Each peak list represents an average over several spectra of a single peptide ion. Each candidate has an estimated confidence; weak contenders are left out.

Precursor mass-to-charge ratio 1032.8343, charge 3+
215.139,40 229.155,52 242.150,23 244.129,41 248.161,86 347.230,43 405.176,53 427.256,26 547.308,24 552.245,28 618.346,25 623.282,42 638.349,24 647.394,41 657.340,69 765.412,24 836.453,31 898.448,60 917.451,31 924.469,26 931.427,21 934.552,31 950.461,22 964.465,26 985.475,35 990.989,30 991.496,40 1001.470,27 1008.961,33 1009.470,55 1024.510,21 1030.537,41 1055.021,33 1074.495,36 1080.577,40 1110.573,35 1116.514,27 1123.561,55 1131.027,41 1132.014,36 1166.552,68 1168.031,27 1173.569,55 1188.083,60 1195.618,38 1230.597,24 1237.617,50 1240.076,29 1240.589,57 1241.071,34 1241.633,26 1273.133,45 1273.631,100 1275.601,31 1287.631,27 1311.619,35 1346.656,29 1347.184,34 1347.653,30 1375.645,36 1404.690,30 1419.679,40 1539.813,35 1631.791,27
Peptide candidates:
* AAFDFAVEHQSVERWQDMLAFAAEVTK (confidence 0.99)
Mods: none
Theoretical neutral mass: 3095.4811 Da
Protein: ATP synthase subunit delta (atpH, P0ABA4)
Location: 14-40
Species: Escherichia coli
Fragment assignments:
mz,ion
248.16,y2
347.23,y3
547.31,y5
618.35,y6
765.41,y7
836.45,y8
1080.58,y10
1195.62,y11
990.99,y17²⁺
1055.02,y18²⁺
1123.56,y19²⁺
1188.08,y20²⁺
1237.62,y21²⁺
1273.13,y22²⁺
1346.66,y23²⁺
985.48,y25³⁺
405.18,b4
552.25,b5
623.28,b6
1116.51,b10
1008.96,b17²⁺
1074.50,b18²⁺
1131.03,b19²⁺
1166.55,b20²⁺
1240.08,b21²⁺
1275.60,b22²⁺
1375.65,b24²⁺
991.50,y17²⁺ 13C
1009.47,b17²⁺ 13C
1240.59,b21²⁺ 13C
1241.07,b21²⁺ 13C2
1273.63,y22²⁺ 13C

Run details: Derived from Escherichia coli. MS2 fragmentation method: HCD.